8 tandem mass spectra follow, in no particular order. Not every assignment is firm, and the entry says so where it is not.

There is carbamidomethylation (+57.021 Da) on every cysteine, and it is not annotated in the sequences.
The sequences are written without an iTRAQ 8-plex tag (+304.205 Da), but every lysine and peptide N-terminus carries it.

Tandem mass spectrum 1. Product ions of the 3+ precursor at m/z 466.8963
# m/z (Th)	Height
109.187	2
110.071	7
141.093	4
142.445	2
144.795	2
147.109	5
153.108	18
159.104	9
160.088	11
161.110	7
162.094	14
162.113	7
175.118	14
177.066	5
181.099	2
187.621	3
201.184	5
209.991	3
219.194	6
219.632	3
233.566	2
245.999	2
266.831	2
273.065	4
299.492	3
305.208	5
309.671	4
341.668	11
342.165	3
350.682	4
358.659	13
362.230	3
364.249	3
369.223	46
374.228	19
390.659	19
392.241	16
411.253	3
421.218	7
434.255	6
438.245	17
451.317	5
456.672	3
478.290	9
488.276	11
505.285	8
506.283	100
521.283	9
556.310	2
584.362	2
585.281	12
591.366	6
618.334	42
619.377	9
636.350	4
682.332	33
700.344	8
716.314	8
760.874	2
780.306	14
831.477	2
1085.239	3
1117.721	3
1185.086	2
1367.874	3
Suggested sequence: SNLPM[Oxidation]S[Phospho]PPR - 0.98
PTMs: oxidation on M5 and phosphorylation on S6
Share of listed intensity explained: 56%
Order taken from the database: P4-S6
Ion assignments: 175.118 -> y1, 305.208 -> tag ion, 341.668 -> y6-98^2+, 342.165 -> y6-98^2+ M+1, 358.659 -> y6-64^2+, 364.249 -> a1, 369.223 -> y3, 390.659 -> y6^2+, 392.241 -> b1, 438.245 -> y4-98, 478.290 -> a2, 488.276 -> b2-18, 506.283 -> b2, 585.281 -> y5-98, 591.366 -> a3, 619.377 -> b3, 682.332 -> y6-98, 716.314 -> y6-64, 780.306 -> y6

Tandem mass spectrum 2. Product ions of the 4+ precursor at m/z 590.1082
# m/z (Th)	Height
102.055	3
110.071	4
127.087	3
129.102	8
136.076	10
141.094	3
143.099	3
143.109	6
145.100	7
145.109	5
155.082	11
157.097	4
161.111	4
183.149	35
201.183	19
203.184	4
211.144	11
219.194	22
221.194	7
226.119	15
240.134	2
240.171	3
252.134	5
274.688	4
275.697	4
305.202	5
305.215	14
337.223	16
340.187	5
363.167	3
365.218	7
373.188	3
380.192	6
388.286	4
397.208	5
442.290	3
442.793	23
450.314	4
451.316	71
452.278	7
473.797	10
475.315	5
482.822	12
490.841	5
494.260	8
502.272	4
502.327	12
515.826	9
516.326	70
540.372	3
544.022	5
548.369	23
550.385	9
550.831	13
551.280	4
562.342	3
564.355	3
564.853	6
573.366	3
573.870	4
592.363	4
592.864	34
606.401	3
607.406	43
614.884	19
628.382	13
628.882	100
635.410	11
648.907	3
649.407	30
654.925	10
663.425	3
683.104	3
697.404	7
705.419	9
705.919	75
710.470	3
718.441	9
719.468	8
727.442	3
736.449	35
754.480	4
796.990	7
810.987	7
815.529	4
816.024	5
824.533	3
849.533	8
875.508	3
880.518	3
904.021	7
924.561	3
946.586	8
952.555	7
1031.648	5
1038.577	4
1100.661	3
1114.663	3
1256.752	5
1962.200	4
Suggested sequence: FKFPQPGPIEGVK at M+1 - 0.99
PTMs: only the fixed ones
Share of listed intensity explained: 61%
Order taken from the database: P6-G7
Ion assignments: 102.055 -> Imm-E, 127.087 -> int(PG-28), 129.102 -> int(GV-28), 155.082 -> int(PG), 157.097 -> int(GV), 183.149 -> int(PI-28), 211.144 -> int(PI), 226.119 -> int(PQ), 252.134 -> int(PGP), 275.697 -> y2^2+, 305.215 -> tag ion, 340.187 -> int(PIE), 365.218 -> int(PGPI), 373.188 -> int(FPQ), 380.192 -> int(PQPG), 397.208 -> int(GPIE), 442.793 -> b2^2+, 451.316 -> y1, 452.278 -> b1, 473.797 -> y6^2+, 494.260 -> int(PGPIE), 516.326 -> b3^2+, 550.385 -> y2, 550.831 -> y8^2+, 551.280 -> int(PGPIEG), 564.853 -> b4^2+, 607.406 -> y3, 628.882 -> b5^2+, 697.404 -> b7-17^2+, 705.919 -> b7^2+, 718.441 -> y4-18, 736.449 -> y4, 810.987 -> b9^2+, 849.533 -> y5, 875.508 -> b10^2+, 904.021 -> b11^2+, 946.586 -> y6, 1031.648 -> b3, 1100.661 -> y8, 1256.752 -> b5

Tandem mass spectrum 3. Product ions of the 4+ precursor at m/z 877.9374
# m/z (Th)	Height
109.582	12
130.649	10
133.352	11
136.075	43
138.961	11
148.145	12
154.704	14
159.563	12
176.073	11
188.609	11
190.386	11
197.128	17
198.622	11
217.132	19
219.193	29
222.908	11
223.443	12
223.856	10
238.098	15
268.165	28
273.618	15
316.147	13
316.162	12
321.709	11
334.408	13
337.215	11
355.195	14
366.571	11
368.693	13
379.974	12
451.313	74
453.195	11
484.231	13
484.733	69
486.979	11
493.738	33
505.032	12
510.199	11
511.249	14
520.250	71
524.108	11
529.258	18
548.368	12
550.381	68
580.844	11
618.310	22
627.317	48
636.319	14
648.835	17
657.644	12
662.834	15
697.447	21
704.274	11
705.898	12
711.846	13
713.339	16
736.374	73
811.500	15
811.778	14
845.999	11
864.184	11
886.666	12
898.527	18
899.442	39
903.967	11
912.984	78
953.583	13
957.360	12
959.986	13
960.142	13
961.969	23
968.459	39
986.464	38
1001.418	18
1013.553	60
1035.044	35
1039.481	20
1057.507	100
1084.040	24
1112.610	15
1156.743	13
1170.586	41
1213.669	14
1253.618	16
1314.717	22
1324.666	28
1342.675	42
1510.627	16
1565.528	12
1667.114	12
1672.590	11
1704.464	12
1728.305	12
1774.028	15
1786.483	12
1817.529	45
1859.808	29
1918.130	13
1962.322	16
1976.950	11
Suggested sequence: ASSGEYSALTAPFPSTGS[Phospho]VTTVDSNFVK - 0.40; or ASSGEYSALTAPFPS[Phospho]TGSVTTVDSNFVK - 0.35; or ASSGEYSALTAPFPST[Phospho]GSVTTVDSNFVK - 0.20
Too few site-determining ions to place the modification firmly.
Ion assignments (first sequence): 136.075 -> Imm-Y, 316.147 -> int(TVD), 316.162 -> int(APF), 451.313 -> y1, 550.381 -> y2, 697.447 -> y3, 736.374 -> b5, 811.500 -> y4, 898.527 -> y5, 899.442 -> b6, 912.984 -> y15-98^2+, 961.969 -> y15^2+, 968.459 -> b7-18, 986.464 -> b7, 1013.553 -> y6, 1035.044 -> y17-98^2+, 1039.481 -> b8-18, 1057.507 -> b8, 1084.040 -> y17^2+, 1112.610 -> y7, 1170.586 -> b9, 1213.669 -> y8, 1253.618 -> b10-18, 1314.717 -> y9, 1324.666 -> b11-18, 1342.675 -> b11

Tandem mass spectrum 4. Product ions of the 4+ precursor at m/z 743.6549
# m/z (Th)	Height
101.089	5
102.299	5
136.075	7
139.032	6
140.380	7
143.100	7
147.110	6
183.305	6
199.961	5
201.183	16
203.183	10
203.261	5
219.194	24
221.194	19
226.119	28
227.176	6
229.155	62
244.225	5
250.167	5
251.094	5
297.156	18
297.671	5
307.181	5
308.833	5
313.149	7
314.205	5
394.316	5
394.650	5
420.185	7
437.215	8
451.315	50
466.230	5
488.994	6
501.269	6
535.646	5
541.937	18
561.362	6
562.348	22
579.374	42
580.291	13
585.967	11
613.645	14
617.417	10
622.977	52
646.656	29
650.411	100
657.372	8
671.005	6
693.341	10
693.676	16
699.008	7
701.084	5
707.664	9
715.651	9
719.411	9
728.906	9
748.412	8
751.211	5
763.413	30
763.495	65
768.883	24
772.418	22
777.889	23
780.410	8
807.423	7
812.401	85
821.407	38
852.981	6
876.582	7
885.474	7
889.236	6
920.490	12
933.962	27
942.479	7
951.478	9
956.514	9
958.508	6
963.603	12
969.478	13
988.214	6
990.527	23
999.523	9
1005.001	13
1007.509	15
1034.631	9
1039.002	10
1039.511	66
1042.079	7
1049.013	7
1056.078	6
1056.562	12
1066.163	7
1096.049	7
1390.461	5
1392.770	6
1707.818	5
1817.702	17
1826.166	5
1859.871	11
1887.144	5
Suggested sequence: RRPPM[Oxidation]AGSTS[Phospho]ISPQAASIIAQK - 0.35; or RRPPM[Oxidation]AGS[Phospho]TSISPQAASIIAQK - 0.30; or RRPPM[Oxidation]AGST[Phospho]SISPQAASIIAQK - 0.20
Too few site-determining ions to place the modification firmly.
Ion assignments (first sequence): 226.119 -> int(PQ), 227.176 -> int(II), 297.156 -> int(PQA), 313.149 -> int(SPQ), 314.205 -> int(SII), 451.315 -> y1, 561.362 -> y2-18, 562.348 -> y2-17, 579.374 -> y2, 580.291 -> b13^3+, 617.417 -> b2, 622.977 -> b14^3+, 646.656 -> b15^3+, 650.411 -> y3, 728.906 -> b11-98^2+, 763.495 -> y4, 768.883 -> b11-18^2+, 772.418 -> b12-98^2+, 777.889 -> b11^2+, 812.401 -> b12-18^2+, 821.407 -> b12^2+, 876.582 -> y5, 920.490 -> b15-98^2+, 933.962 -> b14^2+, 963.603 -> y6, 969.478 -> b15^2+, 999.523 -> b17-98^2+, 1005.001 -> b16^2+, 1034.631 -> y7, 1039.511 -> b17-18^2+, 1056.078 -> b18-98^2+, 1096.049 -> b18-18^2+

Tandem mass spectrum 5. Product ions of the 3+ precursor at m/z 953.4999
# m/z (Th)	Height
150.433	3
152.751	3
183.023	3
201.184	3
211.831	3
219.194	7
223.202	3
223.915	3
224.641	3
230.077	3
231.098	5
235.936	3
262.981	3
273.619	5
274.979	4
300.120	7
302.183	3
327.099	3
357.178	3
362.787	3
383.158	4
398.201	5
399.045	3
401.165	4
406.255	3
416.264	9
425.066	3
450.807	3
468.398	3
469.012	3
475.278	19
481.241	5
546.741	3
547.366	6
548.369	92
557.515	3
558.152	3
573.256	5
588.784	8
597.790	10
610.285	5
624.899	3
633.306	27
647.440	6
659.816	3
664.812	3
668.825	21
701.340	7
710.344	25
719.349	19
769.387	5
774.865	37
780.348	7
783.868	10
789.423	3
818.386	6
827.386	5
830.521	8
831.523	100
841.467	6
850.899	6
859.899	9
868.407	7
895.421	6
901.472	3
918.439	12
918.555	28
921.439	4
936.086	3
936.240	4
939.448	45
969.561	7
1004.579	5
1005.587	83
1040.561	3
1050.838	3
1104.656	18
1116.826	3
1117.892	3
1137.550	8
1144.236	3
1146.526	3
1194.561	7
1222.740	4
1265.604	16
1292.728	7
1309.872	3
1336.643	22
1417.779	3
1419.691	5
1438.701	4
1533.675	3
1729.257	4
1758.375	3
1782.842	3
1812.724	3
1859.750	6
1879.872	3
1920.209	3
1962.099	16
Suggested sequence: TS[Phospho]PPTAPTGAATESTVSSPSVPK - 0.98
PTMs: phosphorylation on S2
Share of listed intensity explained: 53%
Order taken from the database: P3-T5, P7-T8, T12-E13, S14-T15, P19-S20, P22-K23
Ion assignments: 231.098 -> int(TE), 398.201 -> int(PTGAA), 406.255 -> b1, 416.264 -> y5^2+, 475.278 -> b2-98, 548.369 -> y2, 573.256 -> b2, 647.440 -> y3, 831.523 -> y5, 841.467 -> b6-98, 868.407 -> b5, 918.555 -> y6, 921.439 -> b6-18, 939.448 -> b6, 1005.587 -> y7, 1104.656 -> y8, 1137.550 -> b8, 1194.561 -> b9, 1265.604 -> b10, 1292.728 -> y10, 1336.643 -> b11, 1419.691 -> b12-18

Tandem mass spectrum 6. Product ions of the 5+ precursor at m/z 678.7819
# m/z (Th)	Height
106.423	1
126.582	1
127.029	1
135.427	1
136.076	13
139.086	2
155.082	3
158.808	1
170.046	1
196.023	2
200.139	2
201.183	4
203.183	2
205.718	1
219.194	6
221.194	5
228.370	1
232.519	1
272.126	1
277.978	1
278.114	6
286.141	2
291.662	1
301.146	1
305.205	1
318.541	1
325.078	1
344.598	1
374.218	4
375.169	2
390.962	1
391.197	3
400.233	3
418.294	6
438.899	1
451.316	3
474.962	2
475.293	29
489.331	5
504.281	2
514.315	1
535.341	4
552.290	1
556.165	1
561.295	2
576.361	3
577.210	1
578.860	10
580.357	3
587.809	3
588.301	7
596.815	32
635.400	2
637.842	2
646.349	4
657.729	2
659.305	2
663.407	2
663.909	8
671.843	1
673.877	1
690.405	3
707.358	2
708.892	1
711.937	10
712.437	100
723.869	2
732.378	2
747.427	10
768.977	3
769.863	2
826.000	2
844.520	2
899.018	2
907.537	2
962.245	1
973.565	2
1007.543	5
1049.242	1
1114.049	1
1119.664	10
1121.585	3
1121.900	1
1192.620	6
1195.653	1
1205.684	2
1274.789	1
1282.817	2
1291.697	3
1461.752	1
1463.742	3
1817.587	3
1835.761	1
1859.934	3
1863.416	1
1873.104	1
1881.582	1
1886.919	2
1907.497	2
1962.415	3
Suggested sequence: IASNGPYNAVGDLYNIPGLSGKEK - 0.99
PTMs: only the fixed ones
Share of listed intensity explained: 59%
Protein: Photosystem II extrinsic protein U, chloroplastic (psbU, Q84XB6)
Order taken from the database: P6-Y7, G11-D12, G21-K22
Ion assignments: 136.076 -> Imm-Y, 155.082 -> int(GP), 272.126 -> int(VGD), 278.114 -> int(YN), 286.141 -> int(GDL), 375.169 -> int(PYN), 391.197 -> int(LYN), 418.294 -> b1, 451.316 -> y1, 475.293 -> y8^3+, 489.331 -> b2, 504.281 -> int(LYNI), 535.341 -> y4^2+, 576.361 -> b3, 578.860 -> y5^2+, 580.357 -> y2, 635.400 -> y6^2+, 663.909 -> y7^2+, 690.405 -> b4, 712.437 -> y8^2+, 747.427 -> b5, 768.977 -> y9^2+, 826.000 -> y10^2+, 844.520 -> int(PGLSGK), 899.018 -> y11-17^2+, 907.537 -> y11^2+, 1007.543 -> b7, 1121.585 -> b8, 1192.620 -> b9, 1291.697 -> b10, 1463.742 -> b12

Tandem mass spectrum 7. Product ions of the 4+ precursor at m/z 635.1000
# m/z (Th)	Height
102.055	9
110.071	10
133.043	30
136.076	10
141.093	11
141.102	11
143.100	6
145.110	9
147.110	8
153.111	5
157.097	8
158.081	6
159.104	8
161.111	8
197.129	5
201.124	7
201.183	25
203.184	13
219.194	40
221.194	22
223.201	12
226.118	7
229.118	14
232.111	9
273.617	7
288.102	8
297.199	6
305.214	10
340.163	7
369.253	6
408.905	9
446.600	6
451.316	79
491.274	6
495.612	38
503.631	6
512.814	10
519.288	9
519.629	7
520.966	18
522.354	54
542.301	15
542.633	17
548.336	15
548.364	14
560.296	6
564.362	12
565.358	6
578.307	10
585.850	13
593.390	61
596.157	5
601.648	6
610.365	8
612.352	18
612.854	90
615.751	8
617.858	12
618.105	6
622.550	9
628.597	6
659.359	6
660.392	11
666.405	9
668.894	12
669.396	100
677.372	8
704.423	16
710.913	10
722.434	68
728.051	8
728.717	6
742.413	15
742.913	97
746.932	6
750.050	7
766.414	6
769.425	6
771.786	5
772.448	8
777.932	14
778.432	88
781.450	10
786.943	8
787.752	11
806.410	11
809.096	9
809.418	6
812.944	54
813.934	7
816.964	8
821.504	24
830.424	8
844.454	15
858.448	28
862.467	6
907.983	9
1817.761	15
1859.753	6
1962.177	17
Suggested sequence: KATDAELM[Oxidation]ACVEAAK at M+1 - 0.99
PTMs: oxidation on M8
Share of listed intensity explained: 50%
Order taken from the database: K1-D4
Ion assignments: 102.055 -> Imm-E, 133.043 -> Imm-C(cam), 201.124 -> int(VE-28), 229.118 -> int(VE), 297.199 -> y3^2+, 305.214 -> tag ion, 451.316 -> y1, 491.274 -> y6^2+, 512.814 -> b4^2+, 522.354 -> y2, 548.336 -> b5^2+, 593.390 -> y3, 612.854 -> b6^2+, 660.392 -> b7-18^2+, 669.396 -> b7^2+, 704.423 -> y4-18, 722.434 -> y4, 742.913 -> b8^2+, 769.425 -> b9-18^2+, 778.432 -> b9^2+, 821.504 -> y5, 858.448 -> b10^2+, 907.983 -> b11^2+

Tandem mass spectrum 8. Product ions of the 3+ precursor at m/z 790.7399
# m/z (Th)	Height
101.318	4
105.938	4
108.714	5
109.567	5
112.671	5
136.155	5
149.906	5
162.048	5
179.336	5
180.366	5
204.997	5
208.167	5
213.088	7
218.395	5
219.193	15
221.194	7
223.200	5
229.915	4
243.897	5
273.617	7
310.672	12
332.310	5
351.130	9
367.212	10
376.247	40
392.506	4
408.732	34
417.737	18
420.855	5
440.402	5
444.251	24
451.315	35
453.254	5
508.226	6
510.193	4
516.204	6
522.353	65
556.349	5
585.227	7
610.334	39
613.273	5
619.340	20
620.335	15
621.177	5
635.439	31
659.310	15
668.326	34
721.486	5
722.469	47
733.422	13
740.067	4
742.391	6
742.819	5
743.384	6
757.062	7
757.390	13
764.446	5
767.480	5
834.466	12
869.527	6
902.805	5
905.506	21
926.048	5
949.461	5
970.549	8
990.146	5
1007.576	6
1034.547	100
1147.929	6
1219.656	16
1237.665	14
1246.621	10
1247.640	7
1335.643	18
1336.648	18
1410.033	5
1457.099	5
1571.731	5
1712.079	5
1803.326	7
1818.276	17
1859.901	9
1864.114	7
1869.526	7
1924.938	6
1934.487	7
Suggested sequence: not identified

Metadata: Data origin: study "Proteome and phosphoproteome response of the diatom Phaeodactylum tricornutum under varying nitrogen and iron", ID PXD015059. Origin (species): Phaeodactylum tricornutum. MS/MS acquired on LTQ Orbitrap Velos.